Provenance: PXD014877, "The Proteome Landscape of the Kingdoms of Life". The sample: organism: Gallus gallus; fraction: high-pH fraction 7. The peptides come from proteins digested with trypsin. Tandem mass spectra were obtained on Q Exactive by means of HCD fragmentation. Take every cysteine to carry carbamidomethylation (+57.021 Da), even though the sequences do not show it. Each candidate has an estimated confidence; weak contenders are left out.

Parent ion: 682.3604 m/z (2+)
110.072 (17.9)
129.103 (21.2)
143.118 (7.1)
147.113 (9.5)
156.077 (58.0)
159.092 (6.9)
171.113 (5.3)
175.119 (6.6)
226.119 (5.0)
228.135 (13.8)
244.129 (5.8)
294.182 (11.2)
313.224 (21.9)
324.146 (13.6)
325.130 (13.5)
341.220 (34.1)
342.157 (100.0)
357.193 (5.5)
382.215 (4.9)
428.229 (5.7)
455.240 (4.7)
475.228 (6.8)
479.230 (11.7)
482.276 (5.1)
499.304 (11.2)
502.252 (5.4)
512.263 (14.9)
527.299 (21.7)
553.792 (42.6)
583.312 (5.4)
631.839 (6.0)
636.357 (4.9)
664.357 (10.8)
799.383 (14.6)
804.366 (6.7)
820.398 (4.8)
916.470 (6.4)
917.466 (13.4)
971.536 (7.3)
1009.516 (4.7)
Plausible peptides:
#1 TPGHAQLDHIFK - almost certain, 99%
Precursor mass error: +1.3 ppm | Explained intensity: 24% | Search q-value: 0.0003 | Source protein: Clustered mitochondria protein homolog (CLUH, A0A8V1AMV9) | Organism: Gallus gallus | Measured neutral mass: 1362.706 Da | Residues the ladder does not order: G3-H4, A5-D8
Annotation: 110.072 is Imm-H | 129.103 is y1-H2O | 147.113 is y1 | 171.113 is a2 | 228.135 is a3 | 294.182 is y2 | 479.230 is b9++ | 527.299 is y4-NH3 | 583.312 is y10++ | 631.839 is y11++ | 820.398 is b8 | 971.536 is y8